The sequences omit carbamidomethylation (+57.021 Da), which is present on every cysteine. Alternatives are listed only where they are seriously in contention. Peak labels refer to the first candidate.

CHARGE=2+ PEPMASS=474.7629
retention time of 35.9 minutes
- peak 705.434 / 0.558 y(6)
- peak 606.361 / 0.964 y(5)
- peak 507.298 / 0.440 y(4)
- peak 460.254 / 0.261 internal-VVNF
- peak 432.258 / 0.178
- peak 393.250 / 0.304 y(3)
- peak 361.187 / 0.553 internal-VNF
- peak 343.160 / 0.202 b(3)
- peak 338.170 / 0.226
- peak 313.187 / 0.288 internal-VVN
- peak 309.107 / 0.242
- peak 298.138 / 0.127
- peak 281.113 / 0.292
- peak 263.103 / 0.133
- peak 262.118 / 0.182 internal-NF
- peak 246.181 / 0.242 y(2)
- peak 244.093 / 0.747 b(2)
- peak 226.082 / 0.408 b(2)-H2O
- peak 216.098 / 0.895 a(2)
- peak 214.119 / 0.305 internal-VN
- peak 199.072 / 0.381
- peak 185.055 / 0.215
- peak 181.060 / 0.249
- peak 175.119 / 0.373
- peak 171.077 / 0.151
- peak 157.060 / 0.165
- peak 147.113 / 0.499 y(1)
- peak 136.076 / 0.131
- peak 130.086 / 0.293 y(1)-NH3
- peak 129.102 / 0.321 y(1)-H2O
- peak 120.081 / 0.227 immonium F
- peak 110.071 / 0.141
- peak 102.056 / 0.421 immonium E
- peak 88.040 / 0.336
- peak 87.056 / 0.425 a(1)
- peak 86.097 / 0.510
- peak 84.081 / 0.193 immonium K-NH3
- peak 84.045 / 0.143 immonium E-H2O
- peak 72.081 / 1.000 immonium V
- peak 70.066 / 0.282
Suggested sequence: NEVVNFVK, probability 99%
Elemental formula: C43H69N11O13
Error: +3.8 ppm
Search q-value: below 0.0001
Neutral mass: 947.511 Da

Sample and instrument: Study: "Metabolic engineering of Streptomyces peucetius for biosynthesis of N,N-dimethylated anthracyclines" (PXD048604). Organism of origin: Streptomyces peucetius subsp. caesius. Cleaved with trypsin. The measurements used Q Exactive HF as the mass spectrometer and HCD for fragmentation.